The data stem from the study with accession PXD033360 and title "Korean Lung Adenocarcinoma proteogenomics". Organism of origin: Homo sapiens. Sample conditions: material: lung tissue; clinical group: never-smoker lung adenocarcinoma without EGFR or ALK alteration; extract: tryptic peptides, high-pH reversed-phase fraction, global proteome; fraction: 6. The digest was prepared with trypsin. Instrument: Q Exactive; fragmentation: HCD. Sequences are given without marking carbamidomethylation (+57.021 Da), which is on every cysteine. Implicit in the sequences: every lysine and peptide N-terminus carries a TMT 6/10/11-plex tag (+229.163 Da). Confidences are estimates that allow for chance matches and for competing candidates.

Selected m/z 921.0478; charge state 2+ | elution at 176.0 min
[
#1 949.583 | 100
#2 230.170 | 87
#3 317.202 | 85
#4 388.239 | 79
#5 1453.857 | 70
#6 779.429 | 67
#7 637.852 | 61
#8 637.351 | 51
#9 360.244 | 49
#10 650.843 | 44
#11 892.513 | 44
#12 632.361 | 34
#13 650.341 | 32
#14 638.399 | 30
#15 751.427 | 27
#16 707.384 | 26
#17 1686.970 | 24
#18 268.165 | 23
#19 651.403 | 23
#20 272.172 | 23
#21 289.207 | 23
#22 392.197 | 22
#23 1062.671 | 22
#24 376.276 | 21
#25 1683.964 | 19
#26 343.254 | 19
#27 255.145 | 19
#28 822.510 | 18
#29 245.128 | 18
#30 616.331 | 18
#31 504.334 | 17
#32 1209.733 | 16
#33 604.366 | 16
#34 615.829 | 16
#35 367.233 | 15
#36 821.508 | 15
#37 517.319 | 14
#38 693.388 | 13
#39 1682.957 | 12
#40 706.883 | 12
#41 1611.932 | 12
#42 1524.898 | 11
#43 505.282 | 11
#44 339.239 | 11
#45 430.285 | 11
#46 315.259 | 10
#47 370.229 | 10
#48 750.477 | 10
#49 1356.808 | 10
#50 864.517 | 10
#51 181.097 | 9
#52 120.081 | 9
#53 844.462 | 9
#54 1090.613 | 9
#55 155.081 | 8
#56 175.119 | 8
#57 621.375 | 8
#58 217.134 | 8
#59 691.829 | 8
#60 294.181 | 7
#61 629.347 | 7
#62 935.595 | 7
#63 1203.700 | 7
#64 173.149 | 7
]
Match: SAPFFIPTIPGLVPR [near certain, 99%]
PTMs: only the fixed ones
Formula: C87[13C]4H142N19[15N]O20
Share of listed intensity explained: 62%
Backbone bonds with an ion: 10 of 14
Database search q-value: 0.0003
Source protein: WD repeat-containing protein 36 (WDR36, Q8NI36)
Position in protein: 730-744
Order not fixed by the main ion series: P7-T8, P10-V13
Interpreted peaks:
ion	m/z
immonium F	120.081
int. PG	155.081
y1	175.119
int. PF-CO	217.134
cleaved tag	230.170
int. PF	245.128
y2-NH3	255.145
int. IPG	268.165
y2	272.172
a1	289.207
b1	317.202
a2	360.244
int. PGLV	367.233
b2-H2O	370.229
b2	388.239
int. PFF	392.197
int. PFFI	505.282
a4	604.366
y6-NH3	621.375
b4	632.361
y6	638.399
b5	779.429
a6	864.517
b6	892.513
y9	949.583
y10	1062.671
b8	1090.613
b9	1203.700
y11	1209.733
y12	1356.808
y13	1453.857
y14	1524.898